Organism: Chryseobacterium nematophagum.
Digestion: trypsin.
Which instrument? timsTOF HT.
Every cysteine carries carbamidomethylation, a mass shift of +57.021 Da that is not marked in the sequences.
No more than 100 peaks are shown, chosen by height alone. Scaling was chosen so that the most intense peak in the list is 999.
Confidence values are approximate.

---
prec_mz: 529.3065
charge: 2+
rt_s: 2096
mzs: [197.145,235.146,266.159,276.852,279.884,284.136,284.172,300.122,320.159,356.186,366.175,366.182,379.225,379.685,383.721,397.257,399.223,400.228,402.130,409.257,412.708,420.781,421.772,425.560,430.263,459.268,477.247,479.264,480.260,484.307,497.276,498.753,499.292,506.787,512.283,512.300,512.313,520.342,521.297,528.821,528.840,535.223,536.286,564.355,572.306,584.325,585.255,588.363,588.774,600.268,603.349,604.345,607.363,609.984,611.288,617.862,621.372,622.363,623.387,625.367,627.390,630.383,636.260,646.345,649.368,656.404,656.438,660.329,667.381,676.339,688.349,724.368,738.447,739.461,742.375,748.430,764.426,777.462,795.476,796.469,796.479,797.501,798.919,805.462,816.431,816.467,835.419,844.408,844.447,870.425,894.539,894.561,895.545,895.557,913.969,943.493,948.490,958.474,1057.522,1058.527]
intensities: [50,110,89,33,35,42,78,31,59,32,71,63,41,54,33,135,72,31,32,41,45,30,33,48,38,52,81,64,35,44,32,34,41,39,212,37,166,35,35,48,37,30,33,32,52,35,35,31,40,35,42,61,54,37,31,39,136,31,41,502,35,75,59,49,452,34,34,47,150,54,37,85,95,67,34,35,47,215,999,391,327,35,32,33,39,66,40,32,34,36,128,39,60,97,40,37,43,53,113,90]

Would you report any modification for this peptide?
No, none.

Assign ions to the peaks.
mz,ion
235.146,a2
266.159,y2-18
284.172,y2
320.159,b3
366.175,int(DLH)
397.257,y3
399.223,int(GIID)
400.228,int(GIID) 13C
479.264,int(IDLH)
512.283,y4
607.363,y5-18
625.367,y5
738.447,y6
777.462,y7-18
795.476,y7
796.479,y7 13C
894.539,y8
895.545,y8 13C

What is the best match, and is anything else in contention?
YVGIIDLHK
Reliability: 99%

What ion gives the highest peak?
Peak m/z 795.476 -> y7: the last 7 residues (GIIDLHK), charge 1+.